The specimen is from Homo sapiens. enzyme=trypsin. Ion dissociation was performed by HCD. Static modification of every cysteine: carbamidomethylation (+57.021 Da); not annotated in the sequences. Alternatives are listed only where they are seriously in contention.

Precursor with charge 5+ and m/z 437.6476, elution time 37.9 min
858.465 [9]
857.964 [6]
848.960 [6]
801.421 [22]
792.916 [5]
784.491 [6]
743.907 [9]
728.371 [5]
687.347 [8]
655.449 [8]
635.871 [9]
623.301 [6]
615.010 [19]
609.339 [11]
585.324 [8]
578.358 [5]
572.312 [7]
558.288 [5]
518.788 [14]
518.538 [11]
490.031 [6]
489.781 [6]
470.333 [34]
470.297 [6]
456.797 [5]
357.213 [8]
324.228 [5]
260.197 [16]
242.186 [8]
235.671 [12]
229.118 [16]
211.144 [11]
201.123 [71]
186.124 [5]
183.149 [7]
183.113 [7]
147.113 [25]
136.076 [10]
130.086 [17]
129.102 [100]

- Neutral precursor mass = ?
  The calculation (m/z − 1.00728) × 5 returns 2183.202 Da.

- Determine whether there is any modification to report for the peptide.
  No.

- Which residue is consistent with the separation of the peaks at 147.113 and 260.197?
  Gap of 113.084 observed, consistent with residue mass 113.084 for leucine or isoleucine (L/I).

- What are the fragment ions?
  147.11 [y1 +K]; 260.20 [y2 +L]; 470.33 [y4 +PL]; 235.67 [y4 2+]; 655.45 [y6 +GK]; 784.49 [y7 +E]; 456.80 [y8 2+ +K]; 578.36 [y10 2+ +KD]; 635.87 [y11 2+ +D]; 743.91 [y13 2+ +SE]; 801.42 [y14 2+ +D]; 857.96 [y15 2+ +L]; 572.31 [y15 3+]; 615.01 [y16 3+ +K]; 229.12 [b2 +LD]; 470.30 [b4 +IK]; 129.10 [y1-H2O]; 130.09 [y1-NH3]; 242.19 [y2-H2O]; 792.92 [y14-NH3 2+]; 848.96 [y15-H2O 2+]; 201.12 [a2]; 183.15 [int(PL-CO)]; 186.12 [int(GK)]; 211.14 [int(PL)]; 324.23 [int(PLL)]; 357.21 [int(DIK)]; 858.47 [y15 2+ isotope]

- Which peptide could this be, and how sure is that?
    LDIKLDSEDKDKEGKPLLK - 99%

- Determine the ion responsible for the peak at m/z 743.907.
  The ion y13 2+ accounts for m/z 743.907: the last 13 residues (SEDKDKEGKPLLK), charge 2+.

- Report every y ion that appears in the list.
  y1, y2, y4, y6, y7, y8, y10, y11, y13, y14, y15 and y16.